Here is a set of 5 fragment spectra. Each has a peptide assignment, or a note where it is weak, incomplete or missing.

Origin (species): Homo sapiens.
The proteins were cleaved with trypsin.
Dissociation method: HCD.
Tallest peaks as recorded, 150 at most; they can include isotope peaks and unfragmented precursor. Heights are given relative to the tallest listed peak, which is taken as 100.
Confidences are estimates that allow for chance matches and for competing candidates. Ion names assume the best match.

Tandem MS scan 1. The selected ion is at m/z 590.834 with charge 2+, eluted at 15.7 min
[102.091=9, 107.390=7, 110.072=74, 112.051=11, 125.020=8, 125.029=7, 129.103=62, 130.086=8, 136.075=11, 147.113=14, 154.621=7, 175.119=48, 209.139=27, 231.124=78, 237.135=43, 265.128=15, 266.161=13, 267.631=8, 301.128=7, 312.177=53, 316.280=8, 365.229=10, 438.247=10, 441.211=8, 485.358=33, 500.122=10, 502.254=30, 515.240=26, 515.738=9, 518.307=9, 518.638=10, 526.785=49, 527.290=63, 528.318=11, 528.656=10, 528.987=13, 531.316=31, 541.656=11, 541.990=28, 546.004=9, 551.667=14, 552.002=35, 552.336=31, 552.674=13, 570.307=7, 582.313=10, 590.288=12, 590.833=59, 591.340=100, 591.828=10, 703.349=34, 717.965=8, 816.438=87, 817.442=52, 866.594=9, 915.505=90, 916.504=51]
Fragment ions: 175.119 -> y1 +R, 312.177 -> y2 +H, 703.349 -> y5 +YVE, 816.438 -> y6 +L, 915.505 -> y7 +V, 526.785 -> y8 2+ +H, 266.161 -> b2 +KH, 365.229 -> b3 +V, 582.313 -> p-NH3 2+, 590.833 -> p 2+, 110.072 -> Imm-H, 136.075 -> Imm-Y, 527.290 -> y8 2+ iso1, 817.442 -> y6 iso1, 916.504 -> y7 iso1
Proposed peptide: KHVLYVEHR - very strong
Formula: C54H85N17O13 | Cleavages seen: 6 of 8 | Neutral mass: 1179.653 Da | Order taken from the database: Y5-E7

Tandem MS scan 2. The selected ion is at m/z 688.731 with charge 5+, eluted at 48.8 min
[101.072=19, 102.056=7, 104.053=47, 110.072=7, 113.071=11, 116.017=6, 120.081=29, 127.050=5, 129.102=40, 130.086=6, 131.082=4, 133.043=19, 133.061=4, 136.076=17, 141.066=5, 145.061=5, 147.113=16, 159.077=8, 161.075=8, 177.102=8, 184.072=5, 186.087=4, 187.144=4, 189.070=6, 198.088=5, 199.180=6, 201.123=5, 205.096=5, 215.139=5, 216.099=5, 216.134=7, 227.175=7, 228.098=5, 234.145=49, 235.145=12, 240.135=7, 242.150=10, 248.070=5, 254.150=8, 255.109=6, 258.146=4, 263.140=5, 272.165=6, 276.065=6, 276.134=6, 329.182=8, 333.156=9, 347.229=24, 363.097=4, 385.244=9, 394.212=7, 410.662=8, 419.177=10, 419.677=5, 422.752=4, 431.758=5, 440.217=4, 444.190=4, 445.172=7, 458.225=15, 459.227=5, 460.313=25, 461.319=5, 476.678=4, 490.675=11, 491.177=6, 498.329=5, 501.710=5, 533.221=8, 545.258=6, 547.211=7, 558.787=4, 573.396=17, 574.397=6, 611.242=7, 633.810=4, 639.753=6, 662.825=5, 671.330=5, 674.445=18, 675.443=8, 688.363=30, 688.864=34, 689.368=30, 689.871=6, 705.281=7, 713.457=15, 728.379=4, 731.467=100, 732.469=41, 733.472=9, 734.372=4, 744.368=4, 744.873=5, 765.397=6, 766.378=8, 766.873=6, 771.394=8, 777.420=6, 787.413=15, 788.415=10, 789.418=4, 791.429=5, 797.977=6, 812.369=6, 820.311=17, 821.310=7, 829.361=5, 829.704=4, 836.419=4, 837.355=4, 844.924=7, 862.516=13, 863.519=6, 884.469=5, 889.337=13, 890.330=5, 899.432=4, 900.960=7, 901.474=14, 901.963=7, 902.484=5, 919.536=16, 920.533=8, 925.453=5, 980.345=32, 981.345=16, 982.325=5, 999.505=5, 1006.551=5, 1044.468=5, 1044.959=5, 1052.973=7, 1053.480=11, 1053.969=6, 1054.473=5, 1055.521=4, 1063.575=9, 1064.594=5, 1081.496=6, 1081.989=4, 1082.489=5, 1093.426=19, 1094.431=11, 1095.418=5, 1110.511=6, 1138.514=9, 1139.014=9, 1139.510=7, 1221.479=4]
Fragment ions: 147.113 -> y1 +K, 234.145 -> y2 +S, 347.229 -> y3 +L, 460.313 -> y4 +L, 573.396 -> y5 +L, 674.445 -> y6 +T, 731.467 -> y7 +G, 862.516 -> y8 +M, 431.758 -> y8 2+, 919.536 -> y9 +G, 1006.551 -> y10 +S, 1063.575 -> y11 +G, 258.146 -> b2 +KE, 329.182 -> b3 +A, 458.225 -> b4 +E, 545.258 -> b5 +S, 705.281 -> b6 +C[Carbamidomethyl], 820.311 -> b7 +D, 410.662 -> b7 2+, 980.345 -> b8 +C[Carbamidomethyl], 490.675 -> b8 2+, 1093.426 -> b9 +L, 547.211 -> b9 2+, 1221.479 -> b10 +Q, 611.242 -> b10 2+, 639.753 -> b11 2+ +G, 1052.973 -> b18 2+, 1081.496 -> b19 2+ +G, 1138.514 -> b21 2+ +GG, 129.102 -> y1-H2O, 130.086 -> y1-NH3, 216.134 -> y2-H2O, 713.457 -> y7-H2O, 422.752 -> y8-H2O 2+, 999.505 -> y21-NH3 2+, 240.135 -> b2-H2O, 440.217 -> b4-H2O, 1044.468 -> b18-NH3 2+, 127.050 -> internal-GS-H2O, 131.082 -> internal-GT-CO, 141.066 -> internal-GT-H2O, 145.061 -> internal-GS, 159.077 -> internal-GT, 161.075 -> internal-GM-CO, 177.102 -> internal-GF-CO, 186.087 -> internal-QG, 187.144 -> internal-LT-CO, 189.070 -> internal-GM, 198.088 -> internal-GGT-H2O, 199.180 -> internal-LL-CO, 201.123 -> internal-SL, 205.096 -> internal-GF, 215.139 -> internal-LT, 216.099 -> internal-GGT, 227.175 -> internal-LL, 242.150 -> internal-LQ, 248.070 -> internal-SC[Carbamidomethyl], 276.065 -> internal-C[Carbamidomethyl]D, 276.134 -> internal-FQ, 333.156 -> internal-QGF, 363.097 -> internal-SC[Carbamidomethyl]D, 385.244 -> internal-GTLL, 101.072 -> Imm-Q, 102.056 -> Imm-E, 104.053 -> Imm-M, 110.072 -> Imm-H, 120.081 -> Imm-F, 133.043 -> Imm-C(cam), 459.227 -> b4 iso1, 461.319 -> y4 iso1, 491.177 -> b8 2+ iso1, 574.397 -> y5 iso1, 675.443 -> y6 iso1, 732.469 -> y7 iso1, 733.472 -> y7 iso2, 821.310 -> b7 iso1, 863.519 -> y8 iso1, 920.533 -> y9 iso1, 981.345 -> b8 iso1, 1053.480 -> b18 2+ iso1, 1081.989 -> b19 2+ iso1, 1082.489 -> b19 2+ iso2, 1094.431 -> b9 iso1, 1139.014 -> b21 2+ iso1, 1139.510 -> b21 2+ iso2
Proposed peptide: KEAESC[Carbamidomethyl]DC[Carbamidomethyl]LQGFQLTHSLGGGTGSGMGTLLLSK - weak; alternatively KEAESC[Carbamidomethyl]DC[Carbamidomethyl]LQGFQLTHSLGGGTGSGMGTLLISK - weak
The sequence fits with Ile and with Leu.
Neutral mass: 3438.619 Da

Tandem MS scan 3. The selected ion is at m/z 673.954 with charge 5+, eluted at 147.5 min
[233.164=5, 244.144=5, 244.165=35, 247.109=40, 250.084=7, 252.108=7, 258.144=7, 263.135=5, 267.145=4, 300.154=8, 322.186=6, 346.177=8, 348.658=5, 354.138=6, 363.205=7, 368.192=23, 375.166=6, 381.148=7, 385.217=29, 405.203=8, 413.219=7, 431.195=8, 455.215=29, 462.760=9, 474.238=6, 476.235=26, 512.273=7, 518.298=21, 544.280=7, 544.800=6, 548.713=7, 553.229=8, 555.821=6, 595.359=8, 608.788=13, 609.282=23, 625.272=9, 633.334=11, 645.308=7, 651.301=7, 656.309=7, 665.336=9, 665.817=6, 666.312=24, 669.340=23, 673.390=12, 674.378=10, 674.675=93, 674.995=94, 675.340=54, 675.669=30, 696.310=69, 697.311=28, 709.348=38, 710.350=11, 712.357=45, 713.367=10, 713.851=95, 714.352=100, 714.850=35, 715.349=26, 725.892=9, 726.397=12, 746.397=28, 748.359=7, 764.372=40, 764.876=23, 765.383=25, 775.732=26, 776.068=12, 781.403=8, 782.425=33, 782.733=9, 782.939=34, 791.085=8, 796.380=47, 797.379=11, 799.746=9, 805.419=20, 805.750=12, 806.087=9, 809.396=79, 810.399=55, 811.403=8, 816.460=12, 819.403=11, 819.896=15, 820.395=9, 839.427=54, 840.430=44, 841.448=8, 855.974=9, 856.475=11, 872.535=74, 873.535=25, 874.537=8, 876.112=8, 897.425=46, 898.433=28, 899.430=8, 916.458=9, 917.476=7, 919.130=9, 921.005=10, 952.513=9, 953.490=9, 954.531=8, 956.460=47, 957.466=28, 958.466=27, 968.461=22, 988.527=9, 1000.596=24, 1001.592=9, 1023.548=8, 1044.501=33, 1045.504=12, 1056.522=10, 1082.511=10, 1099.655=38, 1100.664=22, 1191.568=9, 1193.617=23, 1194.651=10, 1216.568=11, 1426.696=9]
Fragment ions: 413.219 -> y3 +HEK, 712.357 -> y6 +PTT, 1056.522 -> y9 +TDK, 1216.568 -> y10 +C[Carbamidomethyl], 608.788 -> y10 2+, 665.336 -> y11 2+ +I, 1426.696 -> y12 +P, 713.851 -> y12 2+, 476.235 -> y12 3+, 764.372 -> y13 2+ +T, 805.419 -> y21 3+, 385.217 -> b4, 595.359 -> b6 +PL, 839.427 -> b8 +ED, 952.513 -> b9 +L, 1023.548 -> b10 +A, 512.273 -> b10 2+, 725.892 -> b14 2+, 782.425 -> b15 2+ +L, 855.974 -> b16 2+ +F, 258.144 -> y2-H2O, 656.309 -> y11-H2O 2+, 819.403 -> y14-H2O 2+, 819.896 -> y14-NH3 2+, 368.192 -> b4-NH3, 300.154 -> internal-DLA, 375.166 -> internal-IC[Carbamidomethyl]T, 455.215 -> internal-PLED, 518.298 -> internal-KELF, 714.352 -> y12 2+ iso1, 714.850 -> y12 2+ iso2, 715.349 -> y12 2+ iso3, 726.397 -> b14 2+ iso1, 764.876 -> y13 2+ iso1, 765.383 -> y13 2+ iso2, 805.750 -> y21 3+ iso1, 806.087 -> y21 3+ iso2, 820.395 -> y14-NH3 2+ iso1, 840.430 -> b8 iso1, 856.475 -> b16 2+ iso1
Proposed peptide: GKAQPLEDLAGLKELFQTPIC[Carbamidomethyl]TDKPTTHEK - very strong
Formula: C148H241N39O48S | Cleavages seen: 15 of 29 | Neutral mass: 3364.734 Da | Order taken from the database: G1-Q4, P5-L6, E7-D8, G11-E14, T22-K24, P25-T27, H28-K30

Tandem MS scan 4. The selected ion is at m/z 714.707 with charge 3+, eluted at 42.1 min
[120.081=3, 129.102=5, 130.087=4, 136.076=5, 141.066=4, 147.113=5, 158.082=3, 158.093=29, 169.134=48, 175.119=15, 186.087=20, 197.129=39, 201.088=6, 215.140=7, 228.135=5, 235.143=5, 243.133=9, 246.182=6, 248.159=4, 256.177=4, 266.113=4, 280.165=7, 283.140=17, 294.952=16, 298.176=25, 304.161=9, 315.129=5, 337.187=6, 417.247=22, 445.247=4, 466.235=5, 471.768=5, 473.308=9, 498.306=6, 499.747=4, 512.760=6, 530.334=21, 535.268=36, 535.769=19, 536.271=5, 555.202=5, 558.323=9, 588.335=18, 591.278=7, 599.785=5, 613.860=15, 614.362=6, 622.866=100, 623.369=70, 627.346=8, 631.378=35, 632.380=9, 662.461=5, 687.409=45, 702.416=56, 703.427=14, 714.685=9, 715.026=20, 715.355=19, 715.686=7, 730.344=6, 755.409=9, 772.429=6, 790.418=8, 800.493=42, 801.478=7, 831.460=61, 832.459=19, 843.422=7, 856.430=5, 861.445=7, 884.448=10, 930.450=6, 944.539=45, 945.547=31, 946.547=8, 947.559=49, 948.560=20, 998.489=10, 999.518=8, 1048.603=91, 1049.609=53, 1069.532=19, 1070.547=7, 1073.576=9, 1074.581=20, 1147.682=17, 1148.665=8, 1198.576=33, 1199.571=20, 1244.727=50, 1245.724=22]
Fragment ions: 175.119 -> y1 +R, 304.161 -> y2 +E, 417.247 -> y3 +L, 530.334 -> y4 +L, 631.378 -> y5 +T, 702.416 -> y6 +A, 831.460 -> y7 +E, 944.539 -> y8 +L, 1073.576 -> y9 +E, 256.177 -> b2 +VR, 498.306 -> b4 +Q[Deamidated]L, 627.346 -> b5 +E, 755.409 -> b6 +Q, 884.448 -> b7 +E, 998.489 -> b8 +N, 499.747 -> b8 2+, 1069.532 -> b9 +A, 535.268 -> b9 2+, 1198.576 -> b10 +E, 599.785 -> b10 2+, 158.093 -> y1-NH3, 120.081 -> b2-NH3 2+, 591.278 -> b10-NH3 2+, 315.129 -> internal-ENA, 535.769 -> b9 2+ iso1, 536.271 -> b9 2+ iso2, 632.380 -> y5 iso1, 832.459 -> y7 iso1, 945.547 -> y8 iso1, 946.547 -> y8 iso2, 1199.571 -> b10 iso1
Proposed peptide: VRQ[Deamidated]LEQENAELEATLLER - very strong
Formula: C90H152N26O34 | Cleavages seen: 15 of 17 | Neutral mass: 2141.099 Da | Order taken from the database: V1-R2, Q3-L4

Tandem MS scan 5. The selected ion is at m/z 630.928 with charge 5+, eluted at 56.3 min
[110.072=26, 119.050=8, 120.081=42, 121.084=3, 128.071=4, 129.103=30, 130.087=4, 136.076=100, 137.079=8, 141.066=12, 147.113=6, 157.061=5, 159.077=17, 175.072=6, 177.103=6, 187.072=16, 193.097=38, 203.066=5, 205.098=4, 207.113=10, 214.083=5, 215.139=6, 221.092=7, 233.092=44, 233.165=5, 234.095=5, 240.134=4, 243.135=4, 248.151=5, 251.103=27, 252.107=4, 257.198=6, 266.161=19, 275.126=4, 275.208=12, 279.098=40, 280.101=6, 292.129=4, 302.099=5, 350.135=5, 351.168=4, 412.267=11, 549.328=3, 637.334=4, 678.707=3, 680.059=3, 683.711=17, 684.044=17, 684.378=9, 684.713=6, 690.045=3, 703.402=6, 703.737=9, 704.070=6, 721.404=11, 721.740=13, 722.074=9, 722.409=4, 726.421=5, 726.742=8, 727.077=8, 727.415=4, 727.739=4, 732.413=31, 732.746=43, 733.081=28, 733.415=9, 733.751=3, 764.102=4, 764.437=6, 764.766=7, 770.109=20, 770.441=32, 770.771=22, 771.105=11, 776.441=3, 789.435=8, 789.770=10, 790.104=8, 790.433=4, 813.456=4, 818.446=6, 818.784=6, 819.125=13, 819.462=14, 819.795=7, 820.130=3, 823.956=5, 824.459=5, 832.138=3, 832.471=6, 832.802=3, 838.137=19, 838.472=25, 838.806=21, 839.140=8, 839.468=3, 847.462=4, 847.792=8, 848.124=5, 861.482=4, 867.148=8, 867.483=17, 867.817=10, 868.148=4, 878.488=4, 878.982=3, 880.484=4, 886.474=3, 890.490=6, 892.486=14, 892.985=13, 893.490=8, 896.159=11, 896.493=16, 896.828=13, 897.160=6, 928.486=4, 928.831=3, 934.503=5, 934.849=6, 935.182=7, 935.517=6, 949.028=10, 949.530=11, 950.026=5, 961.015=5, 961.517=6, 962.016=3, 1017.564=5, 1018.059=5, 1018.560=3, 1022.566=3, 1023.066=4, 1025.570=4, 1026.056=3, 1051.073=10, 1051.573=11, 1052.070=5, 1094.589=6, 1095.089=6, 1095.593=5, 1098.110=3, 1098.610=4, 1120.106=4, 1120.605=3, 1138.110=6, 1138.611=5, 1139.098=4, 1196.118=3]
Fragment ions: 147.113 -> y1 +K, 275.208 -> y2 +K, 412.267 -> y3 +H, 549.328 -> y4 +H, 703.402 -> y17 3+, 1098.110 -> y18 2+ +S, 732.413 -> y18 3+, 770.109 -> y19 3+ +I, 819.125 -> y20 3+ +F, 838.137 -> y21 3+ +G, 867.148 -> y22 3+ +S, 896.159 -> y23 3+ +S, 934.503 -> y24 3+ +D, 279.098 -> b2 +YD, 350.135 -> b3 +A, 129.103 -> y1-H2O, 130.087 -> y1-NH3, 257.198 -> y2-H2O, 251.103 -> a2, 141.066 -> internal-SA-H2O, 157.061 -> internal-SS-H2O, 159.077 -> internal-SA, 175.072 -> internal-SS, 177.103 -> internal-GF-CO, 187.072 -> internal-DA, 203.066 -> internal-DS, 205.098 -> internal-GF, 215.139 -> internal-EL-CO, 243.135 -> internal-EL, 266.161 -> internal-HK, 275.126 -> internal-HH, 292.129 -> internal-SGF, 302.099 -> internal-DAD, 110.072 -> Imm-H, 120.081 -> Imm-F, 136.076 -> Imm-Y, 121.084 -> Imm-F iso1, 137.079 -> Imm-Y iso1, 252.107 -> a2 iso1, 280.101 -> b2 iso1, 703.737 -> y17 3+ iso1, 704.070 -> y17 3+ iso2, 732.746 -> y18 3+ iso1, 733.081 -> y18 3+ iso2, 733.415 -> y18 3+ iso3, 770.441 -> y19 3+ iso1, 770.771 -> y19 3+ iso2, 771.105 -> y19 3+ iso3, 819.462 -> y20 3+ iso1, 819.795 -> y20 3+ iso2, 820.130 -> y20 3+ iso3, 838.472 -> y21 3+ iso1, 838.806 -> y21 3+ iso2, 839.140 -> y21 3+ iso3, 867.483 -> y22 3+ iso1, 867.817 -> y22 3+ iso2, 868.148 -> y22 3+ iso3, 896.493 -> y23 3+ iso1, 896.828 -> y23 3+ iso2, 897.160 -> y23 3+ iso3, 1098.610 -> y18 2+ iso1
Proposed peptide: YDADSSGFISAAELRNFLRDLFLHHKK - very strong
Formula: C143H216N40O41 | Cleavages seen: 13 of 26 | Neutral mass: 3149.604 Da | Order taken from the database: Y1-D2, A11-L23